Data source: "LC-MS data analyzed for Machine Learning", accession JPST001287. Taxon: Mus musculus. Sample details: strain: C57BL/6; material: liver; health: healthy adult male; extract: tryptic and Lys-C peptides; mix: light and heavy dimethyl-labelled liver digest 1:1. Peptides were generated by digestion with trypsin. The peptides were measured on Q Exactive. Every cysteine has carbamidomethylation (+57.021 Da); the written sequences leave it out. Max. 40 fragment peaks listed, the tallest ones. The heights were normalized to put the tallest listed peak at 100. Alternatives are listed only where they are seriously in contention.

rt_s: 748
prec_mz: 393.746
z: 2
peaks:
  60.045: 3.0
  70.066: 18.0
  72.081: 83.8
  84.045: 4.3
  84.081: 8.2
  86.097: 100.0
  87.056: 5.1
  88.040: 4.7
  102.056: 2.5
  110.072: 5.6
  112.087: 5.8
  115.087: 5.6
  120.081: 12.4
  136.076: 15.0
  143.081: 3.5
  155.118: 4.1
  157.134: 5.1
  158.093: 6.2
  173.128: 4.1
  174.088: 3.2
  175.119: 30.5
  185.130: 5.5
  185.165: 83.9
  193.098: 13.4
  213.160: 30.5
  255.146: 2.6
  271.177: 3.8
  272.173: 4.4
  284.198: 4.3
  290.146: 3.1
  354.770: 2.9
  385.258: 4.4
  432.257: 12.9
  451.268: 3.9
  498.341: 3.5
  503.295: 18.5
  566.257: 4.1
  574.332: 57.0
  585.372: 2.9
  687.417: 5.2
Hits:
  VLAAGSLR | very strong, 99%
Modified residues: none
Chemical formula: C34H63N11O10
Monoisotopic mass: 785.4759 Da
Explained intensity: 78%
Backbone bonds with an ion: 5 of 7
Measured neutral mass: 785.477 Da
Stretches of unproven order: G5-L7
Identified fragments: 60.05: immonium S; 72.08: immonium V; 86.10: immonium L/I; 112.09: immonium R-NH3; 115.09: AA-CO internal; 143.08: AA internal; 157.13: LA-CO internal; 158.09: y(1)-NH3; 175.12: y(1); 185.13: LA internal; 185.17: a(2); 213.16: b(2); 271.18: y(2)-NH3; 284.20: b(3); 432.26: y(4); 503.30: y(5); 574.33: y(6); 687.42: y(7)